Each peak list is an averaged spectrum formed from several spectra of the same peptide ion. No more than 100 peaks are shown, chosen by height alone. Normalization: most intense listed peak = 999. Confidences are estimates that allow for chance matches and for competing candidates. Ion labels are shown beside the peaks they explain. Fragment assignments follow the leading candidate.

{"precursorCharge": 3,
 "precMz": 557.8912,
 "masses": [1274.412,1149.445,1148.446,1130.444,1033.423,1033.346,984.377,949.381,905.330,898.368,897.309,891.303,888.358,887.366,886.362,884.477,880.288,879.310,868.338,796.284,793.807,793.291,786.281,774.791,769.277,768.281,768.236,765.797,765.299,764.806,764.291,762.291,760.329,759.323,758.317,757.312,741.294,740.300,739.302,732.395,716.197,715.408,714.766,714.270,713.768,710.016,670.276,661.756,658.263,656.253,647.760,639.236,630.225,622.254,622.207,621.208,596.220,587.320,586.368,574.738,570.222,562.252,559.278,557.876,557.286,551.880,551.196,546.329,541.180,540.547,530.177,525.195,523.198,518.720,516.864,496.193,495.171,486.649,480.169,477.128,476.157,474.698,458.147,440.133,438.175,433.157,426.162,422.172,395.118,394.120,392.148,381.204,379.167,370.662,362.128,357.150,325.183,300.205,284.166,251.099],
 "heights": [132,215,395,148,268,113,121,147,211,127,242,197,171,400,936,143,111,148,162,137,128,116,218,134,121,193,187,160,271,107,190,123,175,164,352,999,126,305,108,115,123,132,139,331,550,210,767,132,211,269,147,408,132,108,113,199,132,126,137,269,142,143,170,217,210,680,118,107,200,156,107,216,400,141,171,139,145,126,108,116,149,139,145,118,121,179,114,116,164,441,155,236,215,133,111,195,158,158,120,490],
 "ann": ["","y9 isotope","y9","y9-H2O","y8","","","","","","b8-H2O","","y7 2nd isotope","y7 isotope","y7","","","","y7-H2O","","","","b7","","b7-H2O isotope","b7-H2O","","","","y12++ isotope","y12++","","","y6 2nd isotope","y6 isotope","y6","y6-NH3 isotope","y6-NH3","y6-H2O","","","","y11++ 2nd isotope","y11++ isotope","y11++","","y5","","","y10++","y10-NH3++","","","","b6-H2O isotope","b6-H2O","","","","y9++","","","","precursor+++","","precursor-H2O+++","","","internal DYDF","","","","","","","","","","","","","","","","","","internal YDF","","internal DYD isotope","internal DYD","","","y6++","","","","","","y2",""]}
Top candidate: SGTDYDFESC(cam)EPHK (confident)
Modified residues: carbamidomethylation on C10 | Formula: C70H98N18O28S | Calculated monoisotopic mass: 1670.6519 Da | Explained intensity: 51% | Cleavages seen: 9 of 13

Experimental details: Source species: Zea mays. Fragmentation used: CID.